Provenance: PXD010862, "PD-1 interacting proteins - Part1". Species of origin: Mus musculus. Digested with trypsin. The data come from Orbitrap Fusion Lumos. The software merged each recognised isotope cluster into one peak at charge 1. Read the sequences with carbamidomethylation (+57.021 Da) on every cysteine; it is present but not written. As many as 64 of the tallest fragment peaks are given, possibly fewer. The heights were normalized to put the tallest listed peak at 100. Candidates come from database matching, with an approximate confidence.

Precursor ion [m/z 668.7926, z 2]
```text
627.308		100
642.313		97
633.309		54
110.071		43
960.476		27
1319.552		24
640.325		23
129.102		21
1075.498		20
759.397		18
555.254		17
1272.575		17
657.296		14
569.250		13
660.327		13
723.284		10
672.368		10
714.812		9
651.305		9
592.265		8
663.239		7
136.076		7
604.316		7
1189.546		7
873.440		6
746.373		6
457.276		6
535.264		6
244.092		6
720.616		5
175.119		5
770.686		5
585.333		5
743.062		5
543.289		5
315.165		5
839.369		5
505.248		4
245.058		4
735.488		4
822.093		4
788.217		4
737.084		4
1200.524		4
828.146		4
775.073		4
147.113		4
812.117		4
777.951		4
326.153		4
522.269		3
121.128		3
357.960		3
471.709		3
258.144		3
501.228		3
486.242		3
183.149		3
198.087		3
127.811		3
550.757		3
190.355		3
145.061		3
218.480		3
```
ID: M(ox)NDSNSSGAGGPVK
Est. probability: 0.90
Chemical formula: C51H85N17O23S; Calculated monoisotopic mass: 1335.5725 Da; Precursor error: -1.4 ppm; Matched intensity: 18%; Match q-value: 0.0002; Order not fixed by the main ion series: G8-A9, G10-V13
Annotated peaks: 129.102 y1-H2O, 147.113 y1, 198.087 b2-CH4SO, 245.058 b2-NH3, 457.276 y5, 585.333 y7, 672.368 y8, 759.397 y9, 873.440 y10, 960.476 y11, 1075.498 y12, 1189.546 y13